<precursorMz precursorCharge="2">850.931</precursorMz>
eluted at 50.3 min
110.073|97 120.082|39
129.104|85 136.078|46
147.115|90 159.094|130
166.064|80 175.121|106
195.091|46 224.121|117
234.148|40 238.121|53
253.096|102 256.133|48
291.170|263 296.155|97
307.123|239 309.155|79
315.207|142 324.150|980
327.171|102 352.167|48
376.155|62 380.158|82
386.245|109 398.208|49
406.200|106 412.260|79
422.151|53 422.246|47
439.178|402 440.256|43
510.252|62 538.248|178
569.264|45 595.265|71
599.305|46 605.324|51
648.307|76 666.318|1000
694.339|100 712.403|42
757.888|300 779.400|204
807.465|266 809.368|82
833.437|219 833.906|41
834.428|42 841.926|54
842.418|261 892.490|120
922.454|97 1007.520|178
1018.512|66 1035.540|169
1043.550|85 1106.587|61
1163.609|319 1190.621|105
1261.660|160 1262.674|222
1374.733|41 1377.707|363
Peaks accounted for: 147.115 y1, 234.148 y2, 291.170 y3, 406.200 y4, 569.264 y5, 666.318 y6, 779.400 y7, 892.490 y8, 1007.520 y9, 1106.587 y10, 1163.609 y11, 1262.674 y12, 1377.707 y13, 757.888 y14++, 324.150 b2, 439.178 b3, 538.248 b4, 595.265 b5, 694.339 b6, 809.368 b7, 922.454 b8, 1035.540 b9, 129.104 y1-H2O, 648.307 y6-H2O, 296.155 a2, 510.252 a4, 841.926 parent-H2O++, 842.418 parent-NH3++, 253.096 HD internal, 352.167 HDV internal, 376.155 PYD internal, 110.073 H immonium, 136.078 Y immonium, 159.094 W immonium
Proposed peptides:
  WHDVGVDILPYDGSK - confident, 99%
Mods: none; Cleavages seen: 14 of 14; Order taken from the database: none

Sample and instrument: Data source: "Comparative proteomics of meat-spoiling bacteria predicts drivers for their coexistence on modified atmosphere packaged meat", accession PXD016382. Recorded for this sample: material: bacterial cells; medium: meat simulation medium; time: exponential growth phase. Protein cleavage by trypsin. Fragment spectra were generated by HCD and measured on Q Exactive HF-X.